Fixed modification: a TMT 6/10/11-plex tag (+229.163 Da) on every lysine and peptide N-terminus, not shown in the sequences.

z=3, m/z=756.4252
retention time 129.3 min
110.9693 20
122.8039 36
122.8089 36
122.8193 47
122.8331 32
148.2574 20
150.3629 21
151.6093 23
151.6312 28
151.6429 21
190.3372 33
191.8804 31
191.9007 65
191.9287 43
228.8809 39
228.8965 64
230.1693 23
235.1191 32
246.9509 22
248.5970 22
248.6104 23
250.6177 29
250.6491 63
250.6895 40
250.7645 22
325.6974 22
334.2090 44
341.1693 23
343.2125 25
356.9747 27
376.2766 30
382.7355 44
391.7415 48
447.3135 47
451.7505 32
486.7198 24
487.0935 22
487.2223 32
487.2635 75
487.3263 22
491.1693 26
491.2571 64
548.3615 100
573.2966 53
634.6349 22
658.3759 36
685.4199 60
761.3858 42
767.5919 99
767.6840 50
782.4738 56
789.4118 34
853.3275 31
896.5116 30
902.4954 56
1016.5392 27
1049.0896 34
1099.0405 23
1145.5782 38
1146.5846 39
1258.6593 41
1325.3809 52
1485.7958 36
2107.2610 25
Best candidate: LNSNMLNELINPHTAK
Reliability: 0.99
Other possibilities: none close
Modified residues: only the fixed ones; Formula: C93[13C]8H169N25[15N]2O29S; Calculated monoisotopic mass: 2266.2509 Da; Backbone bonds with an ion: 12 of 15; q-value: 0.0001; Observed mass: 2266.254 Da
Matched peaks: intact tag (230.1693), y4-H2O(2+) (334.2090), y4(2+) (343.2125), y1 (376.2766), y5-H2O(2+) (382.7355), y5(2+) (391.7415), y2 (447.3135), y3 (548.3615), b4 (658.3759), y4 (685.4199), y5 (782.4738), b5 (789.4118), y6 (896.5116), b6 (902.4954), b7 (1016.5392), b8 (1145.5782), b8 M+1 (1146.5846), b9 (1258.6593), b11 (1485.7958)

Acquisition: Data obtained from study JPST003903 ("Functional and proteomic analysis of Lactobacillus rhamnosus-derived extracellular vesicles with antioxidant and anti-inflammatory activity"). The specimen is from Lacticaseibacillus rhamnosus. The sample: strain: BS-Pro-8 (KCTC 15876BP); material: bacterial vesicles (extracellular vesicles and cell-derived vesicles, pooled); method: TMT 6-plex, nano-LC C18, Orbitrap Exploris 480; tmt channels: extracellular vesicles and cell-derived vesicles. The peptides result from digestion with trypsin. Peptide fragmentation: HCD.